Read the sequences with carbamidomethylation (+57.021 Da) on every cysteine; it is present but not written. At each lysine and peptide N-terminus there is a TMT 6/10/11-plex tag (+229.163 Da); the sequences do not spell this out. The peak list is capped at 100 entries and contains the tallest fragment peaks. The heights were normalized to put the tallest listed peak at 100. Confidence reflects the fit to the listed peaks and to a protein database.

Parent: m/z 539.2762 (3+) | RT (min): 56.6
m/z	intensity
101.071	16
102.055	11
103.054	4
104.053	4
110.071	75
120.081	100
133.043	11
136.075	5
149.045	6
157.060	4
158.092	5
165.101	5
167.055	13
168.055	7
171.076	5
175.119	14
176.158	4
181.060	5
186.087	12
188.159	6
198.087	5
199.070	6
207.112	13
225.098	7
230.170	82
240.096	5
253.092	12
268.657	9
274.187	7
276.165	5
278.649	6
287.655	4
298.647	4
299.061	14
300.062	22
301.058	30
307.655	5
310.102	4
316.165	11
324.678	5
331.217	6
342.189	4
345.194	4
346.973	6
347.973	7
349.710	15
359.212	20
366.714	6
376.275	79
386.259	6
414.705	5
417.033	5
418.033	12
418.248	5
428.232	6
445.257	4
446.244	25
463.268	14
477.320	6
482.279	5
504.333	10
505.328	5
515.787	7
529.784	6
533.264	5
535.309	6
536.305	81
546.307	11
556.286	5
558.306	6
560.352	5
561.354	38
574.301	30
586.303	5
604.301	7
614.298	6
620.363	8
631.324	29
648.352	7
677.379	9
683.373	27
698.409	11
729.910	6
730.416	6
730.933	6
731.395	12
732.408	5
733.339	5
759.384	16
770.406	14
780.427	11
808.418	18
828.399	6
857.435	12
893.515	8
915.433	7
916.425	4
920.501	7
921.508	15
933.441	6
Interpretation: ESQGQSSFCK 99%
Modified residues: only the fixed ones | Cleavages seen: 9 of 9 | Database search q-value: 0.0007 | Source protein: Selenoprotein P (SELENOP, A0A8C0MFL1) | Residues: 20-29 | Organism: Canis lupus | Observed mass: 1614.807 Da
Labelled peaks:
  101.071 Q immonium
  102.055 E immonium
  120.081 F immonium
  133.043 C(cam) immonium
  230.170 tag ion
  268.657 y2++
  331.217 a1
  342.189 y3++
  359.212 b1
  376.275 y1
  418.248 a2
  428.232 b2-H2O
  446.244 b2
  536.305 y2
  546.307 a3
  556.286 b3-H2O
  574.301 b3
  614.298 b4-NH3
  631.324 b4
  683.373 y3
  759.384 b5
  770.406 y4
  828.399 b6-H2O
  857.435 y5
  915.433 b7-H2O
  916.425 b7-NH3
  933.441 b7

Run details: Source organism: Canis lupus familiaris. Experimental condition: material: cerebrospinal fluid. The enzyme used for digestion was trypsin. Run on Q Exactive Plus.